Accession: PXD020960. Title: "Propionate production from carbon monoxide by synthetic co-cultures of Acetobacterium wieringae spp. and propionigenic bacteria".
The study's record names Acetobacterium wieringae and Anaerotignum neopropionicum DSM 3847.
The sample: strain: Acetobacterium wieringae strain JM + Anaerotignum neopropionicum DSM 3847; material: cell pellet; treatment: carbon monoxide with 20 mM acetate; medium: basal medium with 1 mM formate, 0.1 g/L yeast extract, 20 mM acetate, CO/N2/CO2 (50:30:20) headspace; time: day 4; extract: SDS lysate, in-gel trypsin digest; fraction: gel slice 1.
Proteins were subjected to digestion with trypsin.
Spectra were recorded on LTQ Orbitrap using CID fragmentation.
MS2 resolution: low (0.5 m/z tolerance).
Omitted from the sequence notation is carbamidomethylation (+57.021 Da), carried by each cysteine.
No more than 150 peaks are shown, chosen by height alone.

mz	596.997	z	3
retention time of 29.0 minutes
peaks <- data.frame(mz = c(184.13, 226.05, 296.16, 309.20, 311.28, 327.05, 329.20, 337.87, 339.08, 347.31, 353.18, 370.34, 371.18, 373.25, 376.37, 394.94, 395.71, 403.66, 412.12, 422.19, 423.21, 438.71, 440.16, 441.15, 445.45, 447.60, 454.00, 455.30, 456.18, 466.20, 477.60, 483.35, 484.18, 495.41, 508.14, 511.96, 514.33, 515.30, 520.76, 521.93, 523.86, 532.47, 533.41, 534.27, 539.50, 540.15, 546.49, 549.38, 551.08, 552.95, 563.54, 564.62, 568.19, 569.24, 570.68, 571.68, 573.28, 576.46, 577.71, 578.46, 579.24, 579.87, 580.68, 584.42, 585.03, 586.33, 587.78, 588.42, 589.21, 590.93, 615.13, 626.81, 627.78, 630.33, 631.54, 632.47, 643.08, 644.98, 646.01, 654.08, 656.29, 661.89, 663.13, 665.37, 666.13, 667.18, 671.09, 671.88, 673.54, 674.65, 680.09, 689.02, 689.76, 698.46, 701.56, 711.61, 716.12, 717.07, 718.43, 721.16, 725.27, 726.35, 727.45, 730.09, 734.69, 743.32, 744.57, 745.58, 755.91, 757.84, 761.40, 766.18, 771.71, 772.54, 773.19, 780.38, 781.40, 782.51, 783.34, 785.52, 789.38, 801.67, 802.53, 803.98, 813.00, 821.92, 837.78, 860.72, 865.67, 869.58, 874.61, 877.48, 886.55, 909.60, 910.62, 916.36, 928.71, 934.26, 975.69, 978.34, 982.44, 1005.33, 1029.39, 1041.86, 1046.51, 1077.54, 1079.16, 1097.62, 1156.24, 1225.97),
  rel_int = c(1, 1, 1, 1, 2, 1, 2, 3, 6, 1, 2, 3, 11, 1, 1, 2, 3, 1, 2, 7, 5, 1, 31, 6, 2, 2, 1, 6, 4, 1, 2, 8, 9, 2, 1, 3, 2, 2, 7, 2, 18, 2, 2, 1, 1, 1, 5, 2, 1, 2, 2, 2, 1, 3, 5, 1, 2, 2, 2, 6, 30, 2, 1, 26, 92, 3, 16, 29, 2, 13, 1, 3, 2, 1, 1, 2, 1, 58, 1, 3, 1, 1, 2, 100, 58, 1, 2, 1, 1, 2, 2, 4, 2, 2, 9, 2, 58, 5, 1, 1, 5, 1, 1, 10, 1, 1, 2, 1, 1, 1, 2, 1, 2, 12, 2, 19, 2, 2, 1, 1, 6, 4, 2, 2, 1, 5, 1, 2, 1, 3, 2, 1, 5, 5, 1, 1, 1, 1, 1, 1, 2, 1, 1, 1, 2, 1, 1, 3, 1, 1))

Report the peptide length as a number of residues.
The peptide has 18 residues.

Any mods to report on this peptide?
The answer is no.

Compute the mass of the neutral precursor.
From (m/z − 1.00728) × 3 we get 1787.969 Da.

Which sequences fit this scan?
QTTGLIEGSIDKVAAGTK
Confidence in the match: 0.99

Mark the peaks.
644.98 is y13(2+); 579.24 is y12-18(2+); 588.42 is y12(2+); 780.38 is y16(2+); 523.86 is y11(2+); 590.93 is prec-18(3+); 772.54 is y8-17 or a8; 371.18 is b4-17; 730.09 is y15(2+); 701.56 is y14(2+); 484.18 is b5-17; 483.35 is b5-18; 789.38 is y8; 546.49 is y6; 495.41 is y10(2+)

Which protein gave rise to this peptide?
HAMP domain-containing protein (FXB42_02620, A0A5D0WW27, Acetobacterium wieringae), residues 658 to 675.

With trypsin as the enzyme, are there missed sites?
After K12; 1 in total.